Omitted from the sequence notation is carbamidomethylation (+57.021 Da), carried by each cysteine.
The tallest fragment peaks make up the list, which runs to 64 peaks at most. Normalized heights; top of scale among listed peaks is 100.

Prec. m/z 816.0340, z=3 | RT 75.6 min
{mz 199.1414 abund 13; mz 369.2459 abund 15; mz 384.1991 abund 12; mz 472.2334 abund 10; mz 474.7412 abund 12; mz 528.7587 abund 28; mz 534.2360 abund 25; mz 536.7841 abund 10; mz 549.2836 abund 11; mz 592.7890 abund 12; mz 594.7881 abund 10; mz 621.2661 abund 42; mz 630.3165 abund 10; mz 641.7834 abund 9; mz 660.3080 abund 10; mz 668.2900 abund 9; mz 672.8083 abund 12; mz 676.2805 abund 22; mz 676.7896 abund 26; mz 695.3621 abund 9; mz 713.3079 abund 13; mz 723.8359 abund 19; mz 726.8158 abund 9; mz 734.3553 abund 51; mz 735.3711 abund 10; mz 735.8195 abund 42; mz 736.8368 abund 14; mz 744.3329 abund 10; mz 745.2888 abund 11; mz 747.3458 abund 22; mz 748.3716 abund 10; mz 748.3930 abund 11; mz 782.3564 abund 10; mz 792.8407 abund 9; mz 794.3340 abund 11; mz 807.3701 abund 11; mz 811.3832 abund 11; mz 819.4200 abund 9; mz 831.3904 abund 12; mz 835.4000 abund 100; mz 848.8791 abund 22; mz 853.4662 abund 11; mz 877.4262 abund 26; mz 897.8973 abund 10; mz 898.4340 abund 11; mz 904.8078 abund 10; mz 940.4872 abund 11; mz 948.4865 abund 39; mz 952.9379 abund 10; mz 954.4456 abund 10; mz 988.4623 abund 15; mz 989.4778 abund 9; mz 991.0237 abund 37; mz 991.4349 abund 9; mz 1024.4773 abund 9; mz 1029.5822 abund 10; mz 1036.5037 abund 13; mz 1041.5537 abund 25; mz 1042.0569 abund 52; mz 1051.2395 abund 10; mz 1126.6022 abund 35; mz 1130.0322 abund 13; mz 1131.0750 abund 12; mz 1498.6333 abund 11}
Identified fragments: 534.24 [y4], 621.27 [y5 +S], 734.36 [y6 +I], 835.40 [y7 +T], 948.49 [y8 +L], 474.74 [y8²⁺], 991.43 [y17²⁺], 782.36 [y20³⁺ +SYI], 676.28 [b12²⁺], 1498.63 [b13 +F]
Best match: TSYIMDHMISDGFLTISEEEK
ID confidence: high, 90%
Modified residues: none
Explained intensity: 29%
Cleavages seen: 8 of 20
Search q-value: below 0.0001
Source protein: Apoptotic protease-activating factor 1 (APAF1, O14727)
Organism: Homo sapiens
Observed mass: 2445.080 Da

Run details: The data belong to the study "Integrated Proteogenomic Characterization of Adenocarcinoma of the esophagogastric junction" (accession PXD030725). Species of origin: Homo sapiens. The enzyme used for digestion was trypsin. Mass spectrometer: autoflex.